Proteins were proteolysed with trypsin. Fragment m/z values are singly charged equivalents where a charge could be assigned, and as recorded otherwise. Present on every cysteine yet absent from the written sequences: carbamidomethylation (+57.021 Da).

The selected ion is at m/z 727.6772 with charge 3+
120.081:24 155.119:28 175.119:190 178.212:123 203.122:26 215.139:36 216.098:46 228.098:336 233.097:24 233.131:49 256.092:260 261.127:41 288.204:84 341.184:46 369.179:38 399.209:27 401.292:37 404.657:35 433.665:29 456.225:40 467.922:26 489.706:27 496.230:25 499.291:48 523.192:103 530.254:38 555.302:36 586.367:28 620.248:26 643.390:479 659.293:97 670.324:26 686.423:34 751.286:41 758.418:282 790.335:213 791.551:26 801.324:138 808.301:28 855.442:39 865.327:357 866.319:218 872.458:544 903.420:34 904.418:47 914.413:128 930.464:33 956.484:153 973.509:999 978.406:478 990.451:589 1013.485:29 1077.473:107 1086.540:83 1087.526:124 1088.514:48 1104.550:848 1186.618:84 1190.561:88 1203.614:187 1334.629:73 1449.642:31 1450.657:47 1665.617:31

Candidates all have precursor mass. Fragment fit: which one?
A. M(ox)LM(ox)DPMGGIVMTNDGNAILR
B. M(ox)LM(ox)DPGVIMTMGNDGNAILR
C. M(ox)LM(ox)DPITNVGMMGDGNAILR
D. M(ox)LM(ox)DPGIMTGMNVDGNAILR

The answer is A. Matched b and y ion counts: 18 for A, 10 for B, 9 for C and 10 for D.

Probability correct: 98%
Explained peaks:
| m/z | ion |
|---|---|
| 175.119 | y1 |
| 288.204 | y2 |
| 401.292 | y3 |
| 586.367 | y5 |
| 643.390 | y6 |
| 758.418 | y7 |
| 872.458 | y8 |
| 973.509 | y9 |
| 1104.550 | y10 |
| 1203.614 | y11 |
| 261.127 | b2 |
| 523.192 | b4 |
| 620.248 | b5 |
| 751.286 | b6 |
| 808.301 | b7 |
| 865.327 | b8 |
| 978.406 | b9 |
| 1077.473 | b10 |
| 855.442 | y8-NH3 |
| 956.484 | y9-NH3 |
| 1086.540 | y10-H2O |
| 1087.526 | y10-NH3 |
| 801.324 | b8-CH4SO |
| 914.413 | b9-CH4SO |
| 1013.485 | b10-CH4SO |
| 233.131 | a2 |
| 216.098 | internal TN |
| 233.097 | internal MT |
| 456.225 | internal PMGGI |